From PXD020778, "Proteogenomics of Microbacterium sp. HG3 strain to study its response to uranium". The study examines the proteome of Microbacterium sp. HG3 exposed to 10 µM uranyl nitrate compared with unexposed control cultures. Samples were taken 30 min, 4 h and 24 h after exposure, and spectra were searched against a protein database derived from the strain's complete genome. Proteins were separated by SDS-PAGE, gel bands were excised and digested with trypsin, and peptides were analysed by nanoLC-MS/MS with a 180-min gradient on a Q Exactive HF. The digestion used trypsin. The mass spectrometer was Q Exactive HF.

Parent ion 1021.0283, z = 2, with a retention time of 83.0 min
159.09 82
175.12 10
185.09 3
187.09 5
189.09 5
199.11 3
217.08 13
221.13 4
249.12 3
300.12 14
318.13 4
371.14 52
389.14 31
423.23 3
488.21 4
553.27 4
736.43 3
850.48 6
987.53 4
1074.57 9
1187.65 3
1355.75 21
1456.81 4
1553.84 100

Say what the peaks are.
175.12 = y1+ +R, 553.27 = y4+ +TYN, 850.48 = y7+ +AIL, 987.53 = y8+ +H, 1074.57 = y9+ +S, 1187.65 = y10+ +L, 1355.75 = y12+ +PA, 1456.81 = y13+ +T, 1553.84 = y14+ +P, 389.14 = b3+ +DSW, 488.21 = b4+ +V, 371.14 = b3-H2O+, 199.11 = int(PT), 159.09 = W immonium

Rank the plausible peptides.
DSWVPTPALSHAILTYNR [0.99]

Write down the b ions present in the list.
b3 and b4.

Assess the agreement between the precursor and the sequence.
The error is -0.4 ppm relative to the theoretical m/z of 1021.0287.